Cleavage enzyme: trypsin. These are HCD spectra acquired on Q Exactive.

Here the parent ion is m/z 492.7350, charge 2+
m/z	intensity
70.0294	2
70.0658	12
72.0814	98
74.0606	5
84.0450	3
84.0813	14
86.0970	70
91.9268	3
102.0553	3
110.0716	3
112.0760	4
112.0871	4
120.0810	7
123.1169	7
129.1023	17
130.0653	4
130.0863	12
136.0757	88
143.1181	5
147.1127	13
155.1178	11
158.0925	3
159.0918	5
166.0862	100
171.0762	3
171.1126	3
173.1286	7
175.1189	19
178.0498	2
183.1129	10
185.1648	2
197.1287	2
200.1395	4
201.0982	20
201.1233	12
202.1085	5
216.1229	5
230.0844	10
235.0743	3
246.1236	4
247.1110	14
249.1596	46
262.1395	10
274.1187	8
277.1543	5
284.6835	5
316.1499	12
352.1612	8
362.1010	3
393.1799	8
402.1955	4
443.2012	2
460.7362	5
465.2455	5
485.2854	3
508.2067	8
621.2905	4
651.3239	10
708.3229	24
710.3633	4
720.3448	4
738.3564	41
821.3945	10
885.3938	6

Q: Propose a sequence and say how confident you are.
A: YISLDMDK
Conf.: 0.90

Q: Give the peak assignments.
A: 84.0813 = imm. K-NH3; 86.0970 = imm. L/I; 129.1023 = y1-H2O; 130.0863 = y1-NH3; 136.0757 = imm. Y; 147.1127 = y1; 249.1596 = a2; 262.1395 = y2; 277.1543 = b2; 316.1499 = internal-SLD; 362.1010 = internal-DMD; 393.1799 = y3; 508.2067 = y4; 621.2905 = y5; 708.3229 = y6